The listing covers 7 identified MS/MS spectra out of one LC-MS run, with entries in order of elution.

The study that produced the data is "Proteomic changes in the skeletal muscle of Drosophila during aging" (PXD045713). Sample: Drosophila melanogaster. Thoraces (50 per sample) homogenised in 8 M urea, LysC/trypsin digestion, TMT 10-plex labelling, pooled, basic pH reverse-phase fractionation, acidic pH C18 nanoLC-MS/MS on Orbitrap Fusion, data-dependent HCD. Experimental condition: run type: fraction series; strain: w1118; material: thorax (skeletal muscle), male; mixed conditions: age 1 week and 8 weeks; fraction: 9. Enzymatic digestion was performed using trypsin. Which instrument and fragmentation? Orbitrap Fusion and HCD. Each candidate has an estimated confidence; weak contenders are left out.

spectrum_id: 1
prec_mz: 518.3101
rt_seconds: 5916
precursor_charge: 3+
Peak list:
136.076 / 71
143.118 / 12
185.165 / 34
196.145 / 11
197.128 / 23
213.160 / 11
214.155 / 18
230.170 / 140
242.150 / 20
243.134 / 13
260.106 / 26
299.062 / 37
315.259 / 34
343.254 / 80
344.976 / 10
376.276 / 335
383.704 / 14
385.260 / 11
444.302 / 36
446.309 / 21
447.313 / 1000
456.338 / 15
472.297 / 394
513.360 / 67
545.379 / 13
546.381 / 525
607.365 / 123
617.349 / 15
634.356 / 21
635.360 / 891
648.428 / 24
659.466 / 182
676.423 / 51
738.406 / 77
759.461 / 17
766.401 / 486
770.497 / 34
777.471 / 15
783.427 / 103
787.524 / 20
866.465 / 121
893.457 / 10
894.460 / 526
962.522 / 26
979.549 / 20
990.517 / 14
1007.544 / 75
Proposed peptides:
1. [+229.1629]-LEYMQLVAK[+229.1629]: 99%
Assigned peaks: 447.313 is y2; 635.360 is b3; 894.460 is b5; 546.381 is y3; 766.401 is b4; 472.297 is b2; 376.276 is y1; 659.466 is y4; 230.170 is tag ion; 607.365 is a3; 866.465 is a5; 343.254 is b1; 738.406 is a4; 1007.544 is b6; 136.076 is immonium Y; 444.302 is a2; 315.259 is a1; 770.497 is y5-NH3; 185.165 is int LV-CO; 260.106 is int MQ; 787.524 is y5; 242.150 is int QL; 979.549 is a6; 214.155 is int QL-CO; 617.349 is b3-H2O; 990.517 is b6-NH3; 213.160 is int LV

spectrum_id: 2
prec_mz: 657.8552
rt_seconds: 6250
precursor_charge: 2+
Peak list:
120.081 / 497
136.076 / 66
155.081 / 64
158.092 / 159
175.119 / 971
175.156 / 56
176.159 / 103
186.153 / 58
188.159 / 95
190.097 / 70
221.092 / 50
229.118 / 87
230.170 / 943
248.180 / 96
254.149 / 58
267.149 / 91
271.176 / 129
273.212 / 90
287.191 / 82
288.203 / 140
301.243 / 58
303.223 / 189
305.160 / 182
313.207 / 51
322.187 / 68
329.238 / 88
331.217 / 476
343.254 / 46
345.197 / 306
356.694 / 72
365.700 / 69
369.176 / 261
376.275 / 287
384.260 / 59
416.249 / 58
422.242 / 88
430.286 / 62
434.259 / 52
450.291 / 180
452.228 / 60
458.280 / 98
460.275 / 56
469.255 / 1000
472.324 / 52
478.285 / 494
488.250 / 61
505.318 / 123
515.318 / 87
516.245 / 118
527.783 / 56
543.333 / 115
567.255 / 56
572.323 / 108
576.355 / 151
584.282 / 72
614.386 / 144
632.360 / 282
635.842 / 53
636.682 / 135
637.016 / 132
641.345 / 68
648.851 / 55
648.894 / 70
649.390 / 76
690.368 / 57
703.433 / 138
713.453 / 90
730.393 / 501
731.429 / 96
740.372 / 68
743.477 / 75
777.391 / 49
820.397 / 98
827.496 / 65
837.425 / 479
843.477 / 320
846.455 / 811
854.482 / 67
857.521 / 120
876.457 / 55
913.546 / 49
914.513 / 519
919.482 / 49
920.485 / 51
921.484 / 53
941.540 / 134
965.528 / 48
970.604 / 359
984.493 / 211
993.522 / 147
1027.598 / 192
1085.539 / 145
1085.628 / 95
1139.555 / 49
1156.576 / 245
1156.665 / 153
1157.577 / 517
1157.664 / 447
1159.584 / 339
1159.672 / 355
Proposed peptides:
1. [+229.1629]-TFPGVDFFR: 99%
Assigned peaks: 469.255 is y3; 175.119 is y1; 230.170 is tag ion; 846.455 is b6; 120.081 is immonium F; 478.285 is b2; 837.425 is y7; 331.217 is b1; 632.360 is b4; 369.176 is int PGVD; 984.493 is y8; 303.223 is a1; 305.160 is y2-NH3; 450.291 is a2; 158.092 is y1-NH3; 993.522 is b7; 703.433 is a5; 516.245 is int PGVDF; 820.397 is y7-NH3; 731.429 is b5; 584.282 is y4; 322.187 is y2; 740.372 is y6; 452.228 is y3-NH3; 254.149 is int PGV; 567.255 is y4-NH3; 460.275 is b2-H2O; 648.851 is p-H2O(2+); 965.528 is a7
Likely co-fragmented peptide: [+229.1629]-DLNSALALLR [z=2] - 288.203 is y2; 458.280 is b2; 472.324 is y4; 572.323 is b3; 730.393 is b5; 743.477 is y7; 843.477 is b6; 857.521 is y8; 914.513 is b7; 970.604 is y9; 1027.598 is b8

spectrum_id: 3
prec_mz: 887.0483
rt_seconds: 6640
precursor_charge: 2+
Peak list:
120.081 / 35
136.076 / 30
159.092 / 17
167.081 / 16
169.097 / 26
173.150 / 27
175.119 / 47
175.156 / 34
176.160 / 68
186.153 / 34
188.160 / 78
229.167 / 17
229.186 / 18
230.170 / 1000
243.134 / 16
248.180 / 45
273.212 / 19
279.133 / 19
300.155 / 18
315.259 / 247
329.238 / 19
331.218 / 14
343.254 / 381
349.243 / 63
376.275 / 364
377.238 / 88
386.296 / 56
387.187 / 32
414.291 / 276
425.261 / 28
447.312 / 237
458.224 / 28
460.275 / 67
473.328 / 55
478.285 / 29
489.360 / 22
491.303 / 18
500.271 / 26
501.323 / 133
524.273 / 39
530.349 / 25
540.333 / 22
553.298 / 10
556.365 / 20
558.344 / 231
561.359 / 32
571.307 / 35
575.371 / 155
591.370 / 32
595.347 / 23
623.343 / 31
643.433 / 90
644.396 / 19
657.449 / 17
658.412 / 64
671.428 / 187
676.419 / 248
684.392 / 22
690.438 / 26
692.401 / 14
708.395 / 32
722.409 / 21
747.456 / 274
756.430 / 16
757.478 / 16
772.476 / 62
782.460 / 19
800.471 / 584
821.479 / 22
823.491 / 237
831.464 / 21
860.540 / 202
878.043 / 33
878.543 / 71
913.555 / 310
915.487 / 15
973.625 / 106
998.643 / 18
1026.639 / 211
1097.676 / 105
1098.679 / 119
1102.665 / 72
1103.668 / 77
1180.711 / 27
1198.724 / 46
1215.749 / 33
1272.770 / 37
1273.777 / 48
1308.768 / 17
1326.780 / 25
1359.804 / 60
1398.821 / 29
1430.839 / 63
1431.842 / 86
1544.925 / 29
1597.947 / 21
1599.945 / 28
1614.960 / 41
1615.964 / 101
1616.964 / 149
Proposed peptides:
1. [+229.1629]-LASGLEILATQAK[+229.1629]: 99%
Assigned peaks: 230.170 is tag ion; 800.471 is b6; 343.254 is b1; 376.275 is y1; 913.555 is b7; 414.291 is b2; 747.456 is y5; 676.419 is y4; 315.259 is a1; 447.312 is y2; 558.344 is b4; 1026.639 is b8; 860.540 is y6; 671.428 is b5; 575.371 is y3; 501.323 is b3; 1098.679 is b9 iso1; 973.625 is y7; 1097.676 is b9; 643.433 is a5; 1431.842 is y12 iso1; 1103.668 is y8 iso1; 1102.665 is y8; 658.412 is y4-H2O; 1430.839 is y12; 772.476 is a6; 1359.804 is y11; 386.296 is a2; 473.328 is a3; 1273.777 is y10 iso1; 1198.724 is b10; 1272.770 is y10; 1215.749 is y9; 878.043 is p-H2O(2+); 387.187 is int SGLE; 1180.711 is b10-H2O; 1326.780 is b11; 530.349 is a4; 540.333 is b4-H2O; 782.460 is b6-H2O; 300.155 is int GLE; 998.643 is a8; 1308.768 is b11-H2O; 243.134 is int LE

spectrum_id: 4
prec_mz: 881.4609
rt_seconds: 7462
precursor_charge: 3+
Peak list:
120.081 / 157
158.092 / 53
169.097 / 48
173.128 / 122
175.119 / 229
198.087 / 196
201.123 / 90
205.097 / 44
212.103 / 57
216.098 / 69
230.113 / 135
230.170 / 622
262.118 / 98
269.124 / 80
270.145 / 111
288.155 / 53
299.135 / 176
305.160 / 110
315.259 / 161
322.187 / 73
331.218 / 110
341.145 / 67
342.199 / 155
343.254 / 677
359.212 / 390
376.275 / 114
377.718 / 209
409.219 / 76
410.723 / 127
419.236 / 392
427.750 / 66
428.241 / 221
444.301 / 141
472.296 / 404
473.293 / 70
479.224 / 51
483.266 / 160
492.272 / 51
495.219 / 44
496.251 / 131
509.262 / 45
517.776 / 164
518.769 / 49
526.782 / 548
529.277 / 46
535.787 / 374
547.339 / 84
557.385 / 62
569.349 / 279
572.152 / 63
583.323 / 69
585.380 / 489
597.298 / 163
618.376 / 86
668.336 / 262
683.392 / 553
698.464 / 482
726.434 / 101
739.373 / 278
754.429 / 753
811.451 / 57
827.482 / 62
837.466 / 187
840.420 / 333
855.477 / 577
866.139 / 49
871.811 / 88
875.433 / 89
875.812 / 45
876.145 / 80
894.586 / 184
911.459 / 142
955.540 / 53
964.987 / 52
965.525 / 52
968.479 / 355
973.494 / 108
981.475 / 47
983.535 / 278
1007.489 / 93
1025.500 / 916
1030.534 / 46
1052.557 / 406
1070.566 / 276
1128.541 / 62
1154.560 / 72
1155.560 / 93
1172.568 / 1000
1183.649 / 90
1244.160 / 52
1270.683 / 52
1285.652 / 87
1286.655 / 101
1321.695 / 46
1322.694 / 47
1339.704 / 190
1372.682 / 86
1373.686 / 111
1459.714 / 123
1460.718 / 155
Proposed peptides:
1. [+229.1629]-IPENATQSLSSIFGGATAATSSFR: 99%
Assigned peaks: 1172.568 is y12; 1025.500 is y11; 754.429 is b5; 343.254 is b1; 230.170 is tag ion; 855.477 is b6; 683.392 is b4; 1052.557 is b8-H2O; 968.479 is y10; 840.420 is y8; 569.349 is b3; 739.373 is y7; 983.535 is b7; 1070.566 is b8; 668.336 is y6; 175.119 is y1; 198.087 is int QS-H2O; 1339.704 is b11-H2O; 837.466 is b6-H2O; 597.298 is y5; 315.259 is a1; 120.081 is immonium F; 1460.718 is y15 iso1; 911.459 is y9; 230.113 is int TQ; 496.251 is y4; 1459.714 is y15; 173.128 is int SL-CO; 1373.686 is y14 iso1; 270.145 is int SLS-H2O; 305.160 is y2-NH3; 726.434 is a5; 1286.655 is y13 iso1; 262.118 is int FGG; 1155.560 is y12-H2O iso1; 1007.489 is y11-H2O; 201.123 is int SL; 1183.649 is b9; 1285.652 is y13; 1372.682 is y14; 409.219 is y3; 322.187 is y2; 1154.560 is y12-H2O; 216.098 is int QS; 341.145 is int PEN; 827.482 is a6; 212.103 is int TQ-H2O; 955.540 is a7; 158.092 is y1-NH3; 288.155 is int SLS; 965.525 is b7-H2O; 1270.683 is b10; 479.224 is y4-NH3; 205.097 is int FG

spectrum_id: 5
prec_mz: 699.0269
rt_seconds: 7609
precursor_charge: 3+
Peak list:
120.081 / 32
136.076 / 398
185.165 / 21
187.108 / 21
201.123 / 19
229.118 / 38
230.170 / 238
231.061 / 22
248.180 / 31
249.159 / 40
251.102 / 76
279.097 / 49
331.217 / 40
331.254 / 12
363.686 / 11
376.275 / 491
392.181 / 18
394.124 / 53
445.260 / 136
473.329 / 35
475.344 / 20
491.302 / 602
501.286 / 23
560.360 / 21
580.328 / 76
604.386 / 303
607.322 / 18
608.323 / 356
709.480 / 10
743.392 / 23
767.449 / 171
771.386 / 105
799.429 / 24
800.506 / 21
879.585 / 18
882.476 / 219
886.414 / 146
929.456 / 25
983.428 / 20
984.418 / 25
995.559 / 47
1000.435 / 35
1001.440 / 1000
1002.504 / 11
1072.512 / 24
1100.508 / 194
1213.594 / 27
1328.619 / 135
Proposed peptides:
1. [+229.1629]-TNYYDDVIDYIDK[+229.1629]: 99%
Assigned peaks: 1001.440 is b6; 491.302 is y2; 376.275 is y1; 136.076 is immonium Y; 608.323 is b3; 604.386 is y3; 230.170 is tag ion; 882.476 is y5; 1100.508 is b7; 767.449 is y4; 886.414 is b5; 445.260 is b2; 1328.619 is b9; 771.386 is b4; 251.102 is int YD-CO; 580.328 is a3; 394.124 is int YDD; 279.097 is int YD; 995.559 is y6; 331.217 is b1; 229.118 is int ID; 1213.594 is b8; 984.418 is b6-NH3; 1072.512 is a7; 743.392 is a4; 231.061 is int DD; 983.428 is b6-H2O; 201.123 is int ID-CO; 392.181 is int IDY

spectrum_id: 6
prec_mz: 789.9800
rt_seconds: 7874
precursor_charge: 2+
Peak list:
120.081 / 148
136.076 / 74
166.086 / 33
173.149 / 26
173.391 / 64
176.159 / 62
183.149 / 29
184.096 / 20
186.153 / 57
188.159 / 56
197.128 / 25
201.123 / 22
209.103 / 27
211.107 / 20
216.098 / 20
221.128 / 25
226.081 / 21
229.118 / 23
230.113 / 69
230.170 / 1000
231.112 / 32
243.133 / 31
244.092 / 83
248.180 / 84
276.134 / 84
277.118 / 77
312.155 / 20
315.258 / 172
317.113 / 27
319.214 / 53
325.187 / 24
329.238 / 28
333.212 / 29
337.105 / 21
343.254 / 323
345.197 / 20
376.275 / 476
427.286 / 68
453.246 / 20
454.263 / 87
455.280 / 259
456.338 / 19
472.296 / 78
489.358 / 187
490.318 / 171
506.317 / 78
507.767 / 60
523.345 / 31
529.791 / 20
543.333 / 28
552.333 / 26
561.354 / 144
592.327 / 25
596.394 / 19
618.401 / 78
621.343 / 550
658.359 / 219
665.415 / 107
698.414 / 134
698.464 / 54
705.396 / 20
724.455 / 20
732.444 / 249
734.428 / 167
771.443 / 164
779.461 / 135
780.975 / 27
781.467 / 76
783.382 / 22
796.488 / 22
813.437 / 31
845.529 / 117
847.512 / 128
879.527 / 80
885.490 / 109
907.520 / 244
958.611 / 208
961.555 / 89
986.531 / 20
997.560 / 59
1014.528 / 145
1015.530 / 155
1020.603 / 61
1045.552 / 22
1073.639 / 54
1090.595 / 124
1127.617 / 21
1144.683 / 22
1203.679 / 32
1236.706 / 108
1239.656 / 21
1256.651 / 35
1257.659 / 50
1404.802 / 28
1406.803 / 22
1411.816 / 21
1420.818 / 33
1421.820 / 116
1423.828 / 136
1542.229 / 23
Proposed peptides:
1. [+229.1629]-LYDLLNELK[+229.1629]: 99%
Assigned peaks: 230.170 is tag ion; 621.343 is b3; 376.275 is y1; 343.254 is b1; 732.444 is y4; 958.611 is y6; 489.358 is y2; 315.258 is a1; 734.428 is b4; 847.512 is b5; 1090.595 is b7; 845.529 is y5; 1236.706 is y8; 961.555 is b6; 618.401 is y3; 506.317 is b2; 781.467 is p-NH3(2+); 136.076 is immonium Y; 1073.639 is y7; 1203.679 is b8; 780.975 is p-H2O(2+)

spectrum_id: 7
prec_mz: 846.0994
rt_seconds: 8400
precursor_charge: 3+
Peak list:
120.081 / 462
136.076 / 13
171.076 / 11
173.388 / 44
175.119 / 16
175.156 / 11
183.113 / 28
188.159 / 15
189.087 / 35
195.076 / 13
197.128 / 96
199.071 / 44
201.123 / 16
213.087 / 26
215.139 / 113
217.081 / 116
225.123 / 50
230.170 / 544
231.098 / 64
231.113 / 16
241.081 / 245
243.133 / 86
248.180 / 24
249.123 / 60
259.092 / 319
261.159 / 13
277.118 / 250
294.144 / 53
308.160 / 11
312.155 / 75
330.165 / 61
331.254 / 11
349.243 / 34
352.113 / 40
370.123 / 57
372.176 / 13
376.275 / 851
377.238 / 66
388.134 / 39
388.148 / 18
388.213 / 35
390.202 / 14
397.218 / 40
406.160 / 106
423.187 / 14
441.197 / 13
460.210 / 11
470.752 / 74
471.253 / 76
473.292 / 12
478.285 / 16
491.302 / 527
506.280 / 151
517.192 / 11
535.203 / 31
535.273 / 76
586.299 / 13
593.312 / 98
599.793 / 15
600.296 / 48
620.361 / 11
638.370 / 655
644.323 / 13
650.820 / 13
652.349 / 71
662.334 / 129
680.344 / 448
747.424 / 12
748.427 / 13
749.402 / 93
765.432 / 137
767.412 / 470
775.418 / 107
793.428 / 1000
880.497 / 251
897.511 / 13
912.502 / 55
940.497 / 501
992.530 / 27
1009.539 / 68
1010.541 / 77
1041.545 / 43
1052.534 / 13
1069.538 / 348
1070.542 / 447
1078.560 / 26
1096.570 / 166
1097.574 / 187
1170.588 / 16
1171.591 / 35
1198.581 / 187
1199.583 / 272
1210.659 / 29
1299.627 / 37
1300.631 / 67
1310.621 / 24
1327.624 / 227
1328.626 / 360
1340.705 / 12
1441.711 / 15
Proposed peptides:
1. [+229.1629]-FESSLFEEEISELEFDK[+229.1629]: 99%
Assigned peaks: 793.428 is b5; 376.275 is y1; 638.370 is y3; 230.170 is tag ion; 491.302 is y2; 940.497 is b6; 767.412 is y4; 120.081 is immonium F; 680.344 is b4; 1070.542 is b7 iso1; 1328.626 is b9 iso1; 1069.538 is b7; 259.092 is int EE; 1199.583 is b8 iso1; 880.497 is y5; 277.118 is int FE; 241.081 is int EE-H2O; 1327.624 is b9; 1198.581 is b8; 1097.574 is y7 iso1; 1096.570 is y7; 506.280 is b2; 765.432 is a5; 662.334 is b4-H2O; 217.081 is int ES; 215.139 is int EI-CO; 775.418 is b5-H2O; 406.160 is int FEE; 593.312 is b3; 749.402 is y4-H2O; 243.133 is int EI; 1010.541 is y6 iso1; 312.155 is int EIS-H2O; 652.349 is a4; 1009.539 is y6; 377.238 is b1; 231.098 is int EE-CO; 330.165 is int EIS; 249.123 is int FE-CO; 370.123 is int EEE-H2O; 912.502 is a6; 225.123 is int EI-H2O; 199.071 is int ES-H2O; 1041.545 is a7; 388.134 is int EEE; 1299.627 is a9; 189.087 is int ES-CO; 349.243 is a1; 535.203 is int FEEE; 183.113 is int SL-H2O; 1078.560 is y7-H2O; 388.148 is int FEE-H2O; 201.123 is int SL; 1170.588 is a8; 478.285 is a2; 390.202 is int LFE; 372.176 is int EEI; 261.159 is int LF; 473.292 is y2-H2O; 620.361 is y3-H2O